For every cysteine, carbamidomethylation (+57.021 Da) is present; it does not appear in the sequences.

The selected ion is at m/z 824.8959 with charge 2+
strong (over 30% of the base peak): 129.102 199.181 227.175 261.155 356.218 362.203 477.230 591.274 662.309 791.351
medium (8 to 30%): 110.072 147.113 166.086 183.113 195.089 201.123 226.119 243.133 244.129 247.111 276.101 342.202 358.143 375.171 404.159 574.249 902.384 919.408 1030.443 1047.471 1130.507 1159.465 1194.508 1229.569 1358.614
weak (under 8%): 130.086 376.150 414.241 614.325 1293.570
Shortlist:
1) ILEVM[Oxidation]QQEANN[Deamidated]TNK | 95%
Modified residues: oxidation on M5 and deamidation on N11; Elemental formula: C67H113N19O27S; Error: -0.1 ppm; Bonds covered: 12 of 13
Marked peaks: 147.113 = y1 +K | 261.155 = y2 +N | 362.203 = y3 +T | 477.230 = y4 +N[Deamidated] | 591.274 = y5 +N | 662.309 = y6 +A | 791.351 = y7 +E | 919.408 = y8 +Q | 1047.471 = y9 +Q | 1194.508 = y10 +M[Oxidation] | 1293.570 = y11 +V | 227.175 = b2 +IL | 356.218 = b3 +E | 129.102 = y1-H2O | 130.086 = y1-NH3 | 244.129 = y2-NH3 | 574.249 = y5-NH3 | 902.384 = y8-NH3 | 1030.443 = y9-NH3 | 1130.507 = y10-CH4SO | 1229.569 = y11-CH4SO | 1358.614 = y12-CH4SO | 199.181 = a2 | 243.133 = LE internal | 247.111 = VM[Oxidation] internal | 276.101 = M[Oxidation]Q internal | 342.202 = LEV internal | 375.171 = VM[Oxidation]Q internal | 404.159 = M[Oxidation]QQ internal

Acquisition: Species listed for the study: Spodoptera frugiperda and Trichoplusia ni. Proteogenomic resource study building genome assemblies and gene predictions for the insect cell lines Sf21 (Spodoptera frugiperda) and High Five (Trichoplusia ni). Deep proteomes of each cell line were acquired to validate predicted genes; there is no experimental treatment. Protein digestion was performed with trypsin. The software merged each recognised isotope cluster into one peak at charge 1.